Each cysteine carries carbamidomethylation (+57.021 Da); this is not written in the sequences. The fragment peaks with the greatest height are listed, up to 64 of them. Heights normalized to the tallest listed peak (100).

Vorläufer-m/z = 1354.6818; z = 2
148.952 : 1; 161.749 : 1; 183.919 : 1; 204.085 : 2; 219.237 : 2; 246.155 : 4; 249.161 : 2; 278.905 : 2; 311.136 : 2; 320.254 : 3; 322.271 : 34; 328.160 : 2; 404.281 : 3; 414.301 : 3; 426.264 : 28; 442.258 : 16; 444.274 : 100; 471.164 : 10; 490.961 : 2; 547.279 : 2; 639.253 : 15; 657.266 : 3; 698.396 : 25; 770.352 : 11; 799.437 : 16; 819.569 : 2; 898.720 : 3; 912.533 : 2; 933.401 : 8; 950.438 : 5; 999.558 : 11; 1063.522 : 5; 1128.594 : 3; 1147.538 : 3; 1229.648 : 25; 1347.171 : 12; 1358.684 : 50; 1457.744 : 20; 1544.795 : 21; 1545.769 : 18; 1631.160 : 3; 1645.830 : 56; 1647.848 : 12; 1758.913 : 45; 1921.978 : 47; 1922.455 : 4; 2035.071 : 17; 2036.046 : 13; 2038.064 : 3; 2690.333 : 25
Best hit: QGAACSVLYLTSVETESLTGPQAVAR
Confidence in the match: 0.99
PTMs: only the fixed ones
Matched intensity: 56%
Bond coverage: 15 of 25
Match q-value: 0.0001
From protein: Tensin-2 (TNS2, Q63HR2)
Location: 1272-1297
Protein's organism: Homo sapiens
Precursor neutral mass: 2707.349 Da
Residues the ladder does not order: Q1-A4, C5-V7, G20-V24, A25-R26
Ion assignments:
- y16, 1645.830
- y13, 1358.684
- y18, 1921.978
- y17, 1758.913
- y12, 1229.648
- y7, 698.396
- y15, 1544.795
- y14, 1457.744
- y19, 2035.071
- y8, 799.437
- y10, 999.558
- b8-NH3, 770.352
- b5-NH3, 471.164
- b9-NH3, 933.401
- b10, 1063.522
- b9, 950.438
- y2, 246.155
- b7-NH3, 657.266
- b11-NH3, 1147.538
- y11, 1128.594
- y9, 912.533
- b4, 328.160
- b4-NH3, 311.136

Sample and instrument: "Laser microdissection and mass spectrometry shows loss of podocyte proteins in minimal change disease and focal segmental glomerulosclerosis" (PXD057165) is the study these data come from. The origin of the sample is Homo sapiens. enzyme=trypsin. Instrument: Q Exactive.